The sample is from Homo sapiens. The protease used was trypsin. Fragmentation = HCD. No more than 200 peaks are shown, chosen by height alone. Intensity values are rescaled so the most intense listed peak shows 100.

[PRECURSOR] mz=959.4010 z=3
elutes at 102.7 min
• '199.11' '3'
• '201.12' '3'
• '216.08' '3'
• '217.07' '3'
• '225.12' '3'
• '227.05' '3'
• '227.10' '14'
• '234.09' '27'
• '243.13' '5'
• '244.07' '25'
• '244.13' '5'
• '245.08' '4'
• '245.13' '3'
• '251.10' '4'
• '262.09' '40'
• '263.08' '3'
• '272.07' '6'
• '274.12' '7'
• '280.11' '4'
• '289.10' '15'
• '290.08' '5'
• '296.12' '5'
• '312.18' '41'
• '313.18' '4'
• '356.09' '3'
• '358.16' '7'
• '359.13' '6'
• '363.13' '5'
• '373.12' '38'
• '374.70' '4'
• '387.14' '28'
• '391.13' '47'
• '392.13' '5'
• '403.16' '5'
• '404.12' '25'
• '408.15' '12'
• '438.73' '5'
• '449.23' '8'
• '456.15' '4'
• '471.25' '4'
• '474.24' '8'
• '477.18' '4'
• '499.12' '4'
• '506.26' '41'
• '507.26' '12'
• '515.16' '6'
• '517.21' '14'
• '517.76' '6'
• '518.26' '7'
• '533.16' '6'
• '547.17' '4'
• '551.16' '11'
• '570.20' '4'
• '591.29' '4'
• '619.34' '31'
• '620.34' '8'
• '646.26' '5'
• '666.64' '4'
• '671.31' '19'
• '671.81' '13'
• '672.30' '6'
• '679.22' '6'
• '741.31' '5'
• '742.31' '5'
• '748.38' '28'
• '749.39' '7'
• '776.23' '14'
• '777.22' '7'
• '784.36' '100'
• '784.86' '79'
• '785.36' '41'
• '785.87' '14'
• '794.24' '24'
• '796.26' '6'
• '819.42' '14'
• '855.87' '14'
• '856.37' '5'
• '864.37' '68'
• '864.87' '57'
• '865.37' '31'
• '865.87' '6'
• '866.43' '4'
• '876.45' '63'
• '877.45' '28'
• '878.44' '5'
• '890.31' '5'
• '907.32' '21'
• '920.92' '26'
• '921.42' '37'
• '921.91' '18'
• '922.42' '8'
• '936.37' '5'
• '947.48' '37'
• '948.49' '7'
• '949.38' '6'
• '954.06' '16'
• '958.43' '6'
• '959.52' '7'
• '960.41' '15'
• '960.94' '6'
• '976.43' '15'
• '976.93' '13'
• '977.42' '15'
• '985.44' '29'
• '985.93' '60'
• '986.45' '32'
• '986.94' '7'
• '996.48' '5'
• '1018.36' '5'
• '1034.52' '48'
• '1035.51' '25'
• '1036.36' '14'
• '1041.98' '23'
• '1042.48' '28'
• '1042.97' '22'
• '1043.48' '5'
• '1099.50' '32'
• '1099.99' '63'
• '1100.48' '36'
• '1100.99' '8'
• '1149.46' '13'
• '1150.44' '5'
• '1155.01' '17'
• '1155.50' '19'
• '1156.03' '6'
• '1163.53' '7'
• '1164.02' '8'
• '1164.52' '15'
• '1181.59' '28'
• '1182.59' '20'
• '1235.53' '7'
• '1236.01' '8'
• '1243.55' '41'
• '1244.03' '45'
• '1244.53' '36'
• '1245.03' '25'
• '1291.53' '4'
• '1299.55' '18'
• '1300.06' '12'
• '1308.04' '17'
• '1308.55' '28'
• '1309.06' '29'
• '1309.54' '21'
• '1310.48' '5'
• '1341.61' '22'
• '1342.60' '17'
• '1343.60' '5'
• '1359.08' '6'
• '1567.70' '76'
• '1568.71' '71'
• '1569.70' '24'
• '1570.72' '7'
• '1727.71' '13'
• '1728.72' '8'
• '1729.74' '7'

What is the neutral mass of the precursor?
Neutral mass: 2875.181 Da; formula: (m/z − 1.00728) × 3.

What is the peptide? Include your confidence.
1) C(cam)TEC(cam)QDIELC(cam)PEC(cam)FSAGAEIGHHR: near certain

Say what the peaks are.
199.11 internal PE-28, 225.12 y3(2+), 227.10 internal PE, 234.09 a2, 243.13 internal IE, 244.07 b2-18, 245.08 b2-18 M+1, 262.09 b2, 272.07 internal EC(cam)-18, 274.12 internal LC(cam), 289.10 internal C(cam)Q, 290.08 internal EC(cam), 312.18 y2, 313.18 y2 M+1, 358.16 internal DIE, 363.13 a3, 373.12 b3-18, 374.70 y6(2+), 387.14 internal C(cam)PE, 391.13 b3, 392.13 b3 M+1, 403.16 internal ELC(cam), 404.12 internal C(cam)QD, 438.73 y8(2+), 449.23 y3, 471.25 internal DIEL, 474.24 y9(2+), 506.26 y4, 507.26 y4 M+1, 517.21 internal C(cam)QDI, 517.76 y10(2+), 518.26 y10(2+) M+1, 533.16 b4-18, 547.17 internal C(cam)PEC(cam), 551.16 b4, 591.29 y11(2+), 619.34 y5, 620.34 y5 M+1, 671.31 y12(2+), 671.81 y12(2+) M+1, 672.30 y12(2+) M+2, 679.22 b5, 748.38 y6, 749.39 y6 M+1, 776.23 b6-18, 777.22 b6-17, 784.36 y14(2+), 784.86 y14(2+) M+1, 785.36 y14(2+) M+2, 794.24 b6, 819.42 y7, 855.87 y15-17(2+), 856.37 y15-17(2+) M+1, 864.37 y15(2+), 864.87 y15(2+) M+1, 865.37 y15(2+) M+2, 865.87 y15(2+) M+3, 876.45 y8, 877.45 y8 M+1, 878.44 y8 M+2, 890.31 b7-17, 907.32 b7, 920.92 y16(2+), 921.42 y16(2+) M+1, 921.91 y16(2+) M+2, 922.42 y16(2+) M+3, 947.48 y9, 948.49 y9 M+1, 976.43 y17-18(2+), 976.93 y17-18(2+) M+1, 977.42 y17-18(2+) M+2, 985.44 y17(2+), 985.93 y17(2+) M+1, 1018.36 b8-18, 1034.52 y10, 1035.51 y10 M+1, 1036.36 b8, 1041.98 y18(2+), 1042.48 y18(2+) M+1, 1099.50 y19(2+), 1099.99 y19(2+) M+1, 1100.48 y19(2+) M+2, 1100.99 y19(2+) M+3, 1149.46 b9, 1155.01 y20-17(2+), 1163.53 y20(2+), 1181.59 y11, 1182.59 y11 M+1, 1243.55 y21(2+), 1299.55 y22-17(2+), 1300.06 y22-17(2+) M+1, 1308.04 y22(2+), 1308.55 y22(2+) M+1, 1309.06 y22(2+) M+2, 1341.61 y12, 1342.60 y12 M+1, 1567.70 y14, 1568.71 y14 M+1, 1569.70 y14 M+2, 1727.71 y15, 1728.72 y15 M+1

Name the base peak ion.
The annotation at m/z 784.36 is y14(2+), which stands for the last 14 residues (PECFSAGAEIGHHR), charge 2+.

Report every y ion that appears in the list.
y2, y3, y4, y5, y6, y7, y8, y9, y10, y11, y12, y14, y15, y16, y17, y18, y19, y20, y21 and y22.

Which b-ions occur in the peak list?
b2, b3, b4, b5, b6, b7, b8 and b9.

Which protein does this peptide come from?
Transcriptional adapter 2-beta (TADA2B, Q86TJ2), residues 23 to 46.